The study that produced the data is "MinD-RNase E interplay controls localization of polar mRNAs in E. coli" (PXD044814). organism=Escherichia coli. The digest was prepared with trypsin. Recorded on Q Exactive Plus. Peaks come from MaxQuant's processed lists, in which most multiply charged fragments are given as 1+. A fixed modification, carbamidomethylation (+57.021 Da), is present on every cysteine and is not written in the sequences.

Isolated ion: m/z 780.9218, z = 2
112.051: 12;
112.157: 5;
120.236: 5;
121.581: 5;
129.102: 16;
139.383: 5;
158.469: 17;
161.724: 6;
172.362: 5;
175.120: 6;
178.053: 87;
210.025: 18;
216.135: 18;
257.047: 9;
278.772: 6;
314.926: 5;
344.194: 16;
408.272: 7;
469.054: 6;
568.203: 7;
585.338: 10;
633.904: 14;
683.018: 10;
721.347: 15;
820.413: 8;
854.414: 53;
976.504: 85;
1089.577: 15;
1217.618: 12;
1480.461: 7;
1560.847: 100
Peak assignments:
y1 +R	175.120
y7	721.347
y8 +V	820.413
y10 +GV	976.504
y11 +I	1089.577
b2 +SK	216.135
b3 +Q	344.194
b5 +QI	585.338
Match: SKQQIGVVGMAVMGR
Assignment confidence: very high, 99%
Mods: none | Formula: C65H117N21O19S2 | Theoretical neutral mass: 1559.8276 Da | Precursor mass error: +0.9 ppm | Explained intensity: 30% | Observed mass: 1559.829 Da